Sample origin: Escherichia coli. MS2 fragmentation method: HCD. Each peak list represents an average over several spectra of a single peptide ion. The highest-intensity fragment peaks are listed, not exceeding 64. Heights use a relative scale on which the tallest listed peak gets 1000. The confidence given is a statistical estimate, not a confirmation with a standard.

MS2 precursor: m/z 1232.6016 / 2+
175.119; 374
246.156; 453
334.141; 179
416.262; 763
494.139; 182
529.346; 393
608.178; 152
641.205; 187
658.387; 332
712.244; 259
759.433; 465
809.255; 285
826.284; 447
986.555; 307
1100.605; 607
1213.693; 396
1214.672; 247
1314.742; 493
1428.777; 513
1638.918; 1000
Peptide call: AFDM[Oxidation]C[Carbamidomethyl]ANPLNTLNNLTELGIAR (0.99)
PTMs: oxidation on M4 and carbamidomethylation on C5
Calculated monoisotopic mass: 2463.1886 Da
Order taken from the database: A1-D3, M4-C5, P8-L9, N14-L15, G19-I20
Peak labels:
y1	175.119
y2	246.156
b3	334.141
y4	416.262
int(DM[Oxidation]C[Carbamidomethyl]A)	494.139
y5	529.346
b5	641.205
y6	658.387
b6	712.244
y7	759.433
b7-NH3	809.255
b7	826.284
y9	986.555
y10	1100.605
y11	1213.693
y12	1314.742
y13	1428.777
y15	1638.918